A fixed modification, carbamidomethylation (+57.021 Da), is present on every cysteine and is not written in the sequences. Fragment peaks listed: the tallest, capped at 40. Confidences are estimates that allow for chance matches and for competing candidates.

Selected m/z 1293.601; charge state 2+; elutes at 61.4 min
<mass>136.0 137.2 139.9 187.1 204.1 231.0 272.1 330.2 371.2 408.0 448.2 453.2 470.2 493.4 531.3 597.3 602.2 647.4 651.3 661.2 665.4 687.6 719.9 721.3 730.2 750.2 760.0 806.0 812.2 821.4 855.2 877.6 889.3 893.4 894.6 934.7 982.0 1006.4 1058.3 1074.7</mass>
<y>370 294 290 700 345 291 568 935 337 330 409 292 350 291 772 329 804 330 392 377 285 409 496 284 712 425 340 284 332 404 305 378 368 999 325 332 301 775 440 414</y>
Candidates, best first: {"TIDYEGVESLSQEELYQACVSR(+10)": "90%"}
PTMs: a heavy SILAC label on R22
Elemental formula: C103[13C]6H170N24[15N]4O42S
Theoretical neutral mass: 2585.1831 Da
Explained intensity: 50%
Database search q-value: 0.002
Species: Saccharomyces cerevisiae
Measured neutral mass: 2585.187 Da
Peak identities: 272.1: y2 +SR(+10), 371.2: y3 +V, 531.3: y4 +C, 602.2: y5 +A, 730.2: y6 +Q, 893.4: y7 +Y, 1006.4: y8 +L, 330.2: b3 +TID, 493.4: b4 +Y, 661.2: b6-H2O, 889.3: b8-H2O, 187.1: a2, 651.3: a6, 136.0: Y immonium, 894.6: y7 iso1

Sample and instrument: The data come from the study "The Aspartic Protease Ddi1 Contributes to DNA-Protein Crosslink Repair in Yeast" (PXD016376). Sampled organism(s): Saccharomyces cerevisiae. Recorded for this sample: material: chromatin fraction. Proteins were digested with trypsin. MS/MS on Orbitrap Fusion, fragmentation by HCD. Fragment m/z values are accurate only to about 0.5.